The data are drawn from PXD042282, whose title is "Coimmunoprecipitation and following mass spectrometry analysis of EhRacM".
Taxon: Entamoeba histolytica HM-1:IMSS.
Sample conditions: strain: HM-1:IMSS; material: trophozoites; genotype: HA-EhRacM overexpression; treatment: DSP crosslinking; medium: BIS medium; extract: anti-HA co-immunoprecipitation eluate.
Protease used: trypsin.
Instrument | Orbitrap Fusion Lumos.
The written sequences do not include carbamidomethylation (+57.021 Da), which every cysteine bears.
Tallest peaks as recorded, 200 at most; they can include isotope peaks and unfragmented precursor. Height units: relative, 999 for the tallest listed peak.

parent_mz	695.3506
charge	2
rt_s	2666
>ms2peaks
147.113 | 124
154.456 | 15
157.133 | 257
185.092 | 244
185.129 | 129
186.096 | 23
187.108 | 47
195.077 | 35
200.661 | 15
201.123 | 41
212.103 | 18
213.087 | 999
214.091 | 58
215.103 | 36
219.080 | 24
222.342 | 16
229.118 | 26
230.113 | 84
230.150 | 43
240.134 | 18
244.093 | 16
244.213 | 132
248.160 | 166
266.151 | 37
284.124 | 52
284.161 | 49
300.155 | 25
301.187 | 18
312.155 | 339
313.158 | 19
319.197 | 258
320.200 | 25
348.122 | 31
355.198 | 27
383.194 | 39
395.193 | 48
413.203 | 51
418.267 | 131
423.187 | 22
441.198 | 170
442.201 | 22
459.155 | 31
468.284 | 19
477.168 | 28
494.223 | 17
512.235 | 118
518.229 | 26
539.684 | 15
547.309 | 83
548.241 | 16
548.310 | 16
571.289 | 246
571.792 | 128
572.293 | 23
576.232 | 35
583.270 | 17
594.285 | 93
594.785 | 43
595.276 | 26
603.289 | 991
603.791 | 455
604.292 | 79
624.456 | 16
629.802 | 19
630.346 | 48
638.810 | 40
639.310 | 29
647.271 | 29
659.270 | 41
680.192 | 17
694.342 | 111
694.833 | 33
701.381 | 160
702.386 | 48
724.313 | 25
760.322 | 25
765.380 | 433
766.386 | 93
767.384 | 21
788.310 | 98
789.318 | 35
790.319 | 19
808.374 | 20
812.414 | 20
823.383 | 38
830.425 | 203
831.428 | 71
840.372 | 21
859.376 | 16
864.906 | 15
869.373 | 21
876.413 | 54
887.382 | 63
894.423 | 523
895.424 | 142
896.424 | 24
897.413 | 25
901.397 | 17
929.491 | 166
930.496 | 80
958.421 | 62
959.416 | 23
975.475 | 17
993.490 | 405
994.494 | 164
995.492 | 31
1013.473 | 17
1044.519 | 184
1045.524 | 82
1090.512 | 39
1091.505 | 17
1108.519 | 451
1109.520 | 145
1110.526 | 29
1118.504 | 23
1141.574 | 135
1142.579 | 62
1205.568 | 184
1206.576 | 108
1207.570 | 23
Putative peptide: LAPDVEAM[+15.9949]EVATK
P(correct): 0.99
Elemental formula: C59H100N14O22S | Precursor error: +0.7 ppm | Share of listed intensity explained: 86% | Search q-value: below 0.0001 | Species: Entamoeba histolytica | Order not shown by the fragments: A7-M8
Peaks accounted for: 147.113 [y1], 248.160 [y2], 319.197 [y3], 418.267 [y4], 547.309 [y5], 765.380 [y7], 383.194 [y7^2], 894.423 [y8], 993.490 [y9], 1108.519 [y10], 1205.568 [y11], 603.289 [y11^2], 638.810 [y12^2], 185.129 [b2], 230.150 [y2-18], 301.187 [y3-18], 630.346 [y6-64], 701.381 [y7-64], 830.425 [y8-64], 876.413 [y8-18], 929.491 [y9-64], 975.475 [y9-18], 1044.519 [y10-64], 1090.512 [y10-18], 1141.574 [y11-64], 571.289 [y11-64^2], 594.285 [y11-18^2], 629.802 [y12-18^2], 157.133 [a2], 185.092 [int. PD-28], 187.108 [int. DV-28], 201.123 [int. VE-28], 213.087 [int. PD], 215.103 [int. DV], 219.080 [int. AM[+15.9949]], 229.118 [int. VE], 284.124 [int. APD], 300.155 [int. VEA], 312.155 [int. PDV], 348.122 [int. EAM[+15.9949]], 441.198 [int. PDVE], 477.168 [int. EAM[+15.9949]E], 512.235 [int. PDVEA], 659.270 [int. PDVEAM[+15.9949]], 186.096 [int. PD-28 13C], 214.091 [int. PD 13C], 313.158 [int. PDV 13C], 320.200 [y3 13C], 442.201 [int. PDVE 13C], 548.310 [y5 13C], 571.792 [y11-64^2 13C], 572.293 [y11-64^2 13C2], 594.785 [y11-18^2 13C], 603.791 [y11^2 13C], 604.292 [y11^2 13C2], 639.310 [y12^2 13C], 702.386 [y7-64 13C], 766.386 [y7 13C], 767.384 [y7 13C2], 831.428 [y8-64 13C], 895.424 [y8 13C], 896.424 [y8 13C2], 930.496 [y9-64 13C], 994.494 [y9 13C], 995.492 [y9 13C2], 1045.524 [y10-64 13C], 1109.520 [y10 13C], 1110.526 [y10 13C2], 1142.579 [y11-64 13C], 1206.576 [y11 13C], 1207.570 [y11 13C2]